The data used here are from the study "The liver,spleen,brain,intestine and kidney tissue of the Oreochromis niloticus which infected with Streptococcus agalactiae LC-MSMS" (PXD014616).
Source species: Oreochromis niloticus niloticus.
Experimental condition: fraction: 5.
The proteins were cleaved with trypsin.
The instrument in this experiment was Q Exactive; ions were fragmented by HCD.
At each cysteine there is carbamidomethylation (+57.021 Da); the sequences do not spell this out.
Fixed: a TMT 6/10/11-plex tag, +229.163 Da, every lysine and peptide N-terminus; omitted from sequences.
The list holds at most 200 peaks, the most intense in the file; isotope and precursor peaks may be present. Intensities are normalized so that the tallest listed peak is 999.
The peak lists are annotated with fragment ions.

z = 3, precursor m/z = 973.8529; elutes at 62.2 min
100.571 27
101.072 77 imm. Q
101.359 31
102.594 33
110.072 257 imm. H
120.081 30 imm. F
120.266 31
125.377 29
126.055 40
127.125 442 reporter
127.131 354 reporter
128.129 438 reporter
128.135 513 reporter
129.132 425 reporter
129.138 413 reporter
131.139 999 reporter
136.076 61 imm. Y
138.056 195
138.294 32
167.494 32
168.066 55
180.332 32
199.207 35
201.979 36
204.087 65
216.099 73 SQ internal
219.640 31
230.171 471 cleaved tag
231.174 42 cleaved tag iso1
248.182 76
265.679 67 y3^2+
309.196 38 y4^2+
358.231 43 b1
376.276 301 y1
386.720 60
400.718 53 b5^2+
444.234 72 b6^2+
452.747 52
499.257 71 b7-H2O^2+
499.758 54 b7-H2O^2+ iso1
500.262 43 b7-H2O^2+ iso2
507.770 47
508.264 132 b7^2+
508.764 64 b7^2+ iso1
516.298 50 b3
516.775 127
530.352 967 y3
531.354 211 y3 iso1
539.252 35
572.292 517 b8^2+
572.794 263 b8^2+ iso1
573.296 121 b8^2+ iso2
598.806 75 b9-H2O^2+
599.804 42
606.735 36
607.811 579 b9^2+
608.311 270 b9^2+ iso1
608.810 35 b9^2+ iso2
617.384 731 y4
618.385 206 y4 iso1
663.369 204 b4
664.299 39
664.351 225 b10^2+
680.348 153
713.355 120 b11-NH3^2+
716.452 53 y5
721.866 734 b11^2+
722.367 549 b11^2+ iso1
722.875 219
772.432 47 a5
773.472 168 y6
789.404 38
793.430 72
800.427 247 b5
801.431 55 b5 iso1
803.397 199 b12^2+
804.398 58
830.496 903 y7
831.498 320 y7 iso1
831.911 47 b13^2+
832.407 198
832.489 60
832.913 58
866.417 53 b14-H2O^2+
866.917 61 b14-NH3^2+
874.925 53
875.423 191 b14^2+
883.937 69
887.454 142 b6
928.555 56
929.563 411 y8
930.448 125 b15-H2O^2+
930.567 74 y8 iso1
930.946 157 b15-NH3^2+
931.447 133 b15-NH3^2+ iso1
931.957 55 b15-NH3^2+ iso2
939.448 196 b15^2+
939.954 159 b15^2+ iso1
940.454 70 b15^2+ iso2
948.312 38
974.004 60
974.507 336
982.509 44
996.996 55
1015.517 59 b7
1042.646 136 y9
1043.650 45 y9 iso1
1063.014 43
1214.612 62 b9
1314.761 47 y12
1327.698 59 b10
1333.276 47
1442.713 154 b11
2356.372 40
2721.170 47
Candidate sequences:
1) QGTFHSQQALDYGSQLVGGVSPGK (99%)
Cleavages seen: 21 of 23
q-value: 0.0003
Order not shown by the fragments: G2-T3, P22-G23